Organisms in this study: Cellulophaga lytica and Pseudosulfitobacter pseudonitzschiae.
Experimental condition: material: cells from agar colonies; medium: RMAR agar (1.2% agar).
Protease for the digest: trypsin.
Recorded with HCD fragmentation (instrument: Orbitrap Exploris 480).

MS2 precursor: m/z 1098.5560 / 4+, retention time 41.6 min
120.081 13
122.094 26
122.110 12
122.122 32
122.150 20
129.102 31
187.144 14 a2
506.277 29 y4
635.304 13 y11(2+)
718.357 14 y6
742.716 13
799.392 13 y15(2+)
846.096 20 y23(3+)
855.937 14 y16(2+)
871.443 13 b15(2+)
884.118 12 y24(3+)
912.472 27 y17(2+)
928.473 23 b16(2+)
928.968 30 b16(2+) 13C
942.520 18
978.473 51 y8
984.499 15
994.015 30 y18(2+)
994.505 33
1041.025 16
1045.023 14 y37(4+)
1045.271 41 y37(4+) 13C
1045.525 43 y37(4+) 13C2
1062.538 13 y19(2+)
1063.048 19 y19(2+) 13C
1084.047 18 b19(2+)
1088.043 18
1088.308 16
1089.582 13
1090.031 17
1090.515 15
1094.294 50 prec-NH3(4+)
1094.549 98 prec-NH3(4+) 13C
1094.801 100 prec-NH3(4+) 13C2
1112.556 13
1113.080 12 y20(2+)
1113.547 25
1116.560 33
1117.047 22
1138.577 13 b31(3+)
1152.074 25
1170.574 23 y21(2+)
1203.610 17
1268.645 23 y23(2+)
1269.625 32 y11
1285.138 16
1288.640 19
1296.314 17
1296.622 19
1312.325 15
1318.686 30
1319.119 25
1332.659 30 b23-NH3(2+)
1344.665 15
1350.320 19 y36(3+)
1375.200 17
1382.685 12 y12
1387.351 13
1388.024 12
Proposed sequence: TLKDATNEAIRDWINNPVDTHYIIGSAIGPHPYPDMVTR
Reliability: high, 90%
Chemical formula: C195H300N54O60S | Calculated mass: 4390.1805 Da | Precursor error: +3.3 ppm | Cleavages seen: 16 of 38 | Protein: Tryptophan synthase beta chain (trpB, F0RA55) | Stretches of unproven order: T1-L2, D4-N15, P17-V18, G25-A27, G29-H31, P32-Y33, P34-D35, M36-R39